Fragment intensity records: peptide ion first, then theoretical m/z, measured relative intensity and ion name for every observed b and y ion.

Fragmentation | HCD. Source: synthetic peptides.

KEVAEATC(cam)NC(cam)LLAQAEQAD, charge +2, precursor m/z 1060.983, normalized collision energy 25
134.045 7 y1
205.082 6 y2
258.145 3 b2
333.140 42 y3
357.213 20 b3
428.250 15 b4
462.183 20 y4
533.220 32 y5
557.293 26 b5
628.330 31 b6
661.279 42 y6
695.329 14 b12++
729.378 25 b7
730.847 8 b13++
732.316 50 y7
794.877 25 b14++
830.395 42 b15++
845.400 19 y8
889.408 11 b8
894.916 39 b16++
958.484 8 y9
958.946 49 b17++
994.464 100 b18++
1003.451 10 b9
1118.515 5 y10
1163.482 14 b10
1232.558 7 y11
1276.566 23 b11
1389.650 34 b12
1460.687 19 b13
1588.746 8 b14

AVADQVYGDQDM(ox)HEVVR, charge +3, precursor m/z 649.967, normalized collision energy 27
171.113 75 b2
175.119 11 y1
242.150 14 b3
274.187 6 y2
320.182 1 y5++
357.177 9 b4
373.256 7 y3
393.700 2 y6++
451.213 1 y7++
485.235 9 b5
502.298 5 y4
515.243 6 y8++
572.756 6 y9++
584.304 7 b6
601.267 41 y10++
639.357 5 y5
682.799 100 y11++
732.333 38 y12++
747.367 1 b7
786.393 3 y6
796.362 11 y13++
853.876 23 y14++
889.394 58 y15++
901.420 3 y7
938.928 1 y16++
1029.478 3 y8
1144.505 2 y9
1201.527 8 y10
1364.590 7 y11
1463.658 1 y12

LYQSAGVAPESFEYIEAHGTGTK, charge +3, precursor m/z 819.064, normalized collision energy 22
147.113 2 y1
277.155 22 b2
305.182 2 y3
405.213 26 b3
463.251 5 y5
492.245 10 b4
563.282 18 b5
600.310 4 y6
603.293 2 y11++
620.304 6 b6
671.347 4 y7
719.372 12 b7
720.344 5 y13++
790.409 8 b8
800.390 7 y8
833.391 67 y15++
868.910 88 y16++
913.474 3 y9
918.444 21 y17++
946.955 100 y18++
982.473 38 y19++
1025.990 67 y20++
1076.537 4 y10
1090.019 23 y21++
1665.776 4 y15

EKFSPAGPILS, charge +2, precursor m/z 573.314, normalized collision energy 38
106.050 21 y1
219.134 84 y2
258.145 15 b2
295.153 1 b5++
330.671 1 b6++
359.182 6 b7++
405.213 16 b3
407.708 11 b8++
429.271 9 y4
464.250 3 b9++
486.292 2 y5
492.245 23 b4
589.298 4 b5
654.382 12 y7
660.335 7 b6
717.357 100 b7
741.414 3 y8
814.409 6 b8
927.493 34 b9